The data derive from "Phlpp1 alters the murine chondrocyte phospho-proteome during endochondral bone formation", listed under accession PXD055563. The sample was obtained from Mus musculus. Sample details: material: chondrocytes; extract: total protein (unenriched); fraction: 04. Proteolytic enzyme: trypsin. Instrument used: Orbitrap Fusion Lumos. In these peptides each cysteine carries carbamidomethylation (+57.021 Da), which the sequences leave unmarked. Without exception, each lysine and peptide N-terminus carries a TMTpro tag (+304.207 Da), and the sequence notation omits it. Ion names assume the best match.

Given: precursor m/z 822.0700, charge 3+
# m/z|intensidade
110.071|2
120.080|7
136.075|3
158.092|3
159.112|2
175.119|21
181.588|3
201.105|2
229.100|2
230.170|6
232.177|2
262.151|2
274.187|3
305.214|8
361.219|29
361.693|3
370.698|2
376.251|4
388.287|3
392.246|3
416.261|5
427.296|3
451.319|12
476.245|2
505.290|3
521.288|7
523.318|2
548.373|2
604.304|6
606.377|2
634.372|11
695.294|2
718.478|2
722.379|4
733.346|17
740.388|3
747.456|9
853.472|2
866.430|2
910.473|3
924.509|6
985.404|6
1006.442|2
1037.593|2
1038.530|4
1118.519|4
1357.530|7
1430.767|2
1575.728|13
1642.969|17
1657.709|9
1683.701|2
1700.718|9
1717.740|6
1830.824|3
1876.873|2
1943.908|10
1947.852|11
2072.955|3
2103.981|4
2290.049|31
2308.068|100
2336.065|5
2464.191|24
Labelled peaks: 175.119 y_1; 274.187 y_2; 361.219 y_3; 476.245 y_4; 604.304 y_5; 733.346 y_6; 1717.740 y_15; 1830.824 y_16; 1943.908 y_17; 2072.955 y_18; 392.246 b_1; 521.288 b_2; 634.372 b_3; 747.456 b_4; 2103.981 b_16; 158.092 y_1-NH3; 1700.718 y_15-NH3; 606.377 a_3; 2464.191 p; 120.080 imm. F; 305.214 whole tag
Proposed sequence: SEIIPMFSNLASDEQDSVR with a sodium ion in place of a proton (+21.982 Da); the site is not settled
How sure: 0.90
Source protein: Serine/threonine-protein phosphatase 2A 65 kDa regulatory subunit A alpha isoform (Ppp2r1a, Q76MZ3)
Position in protein: 203-221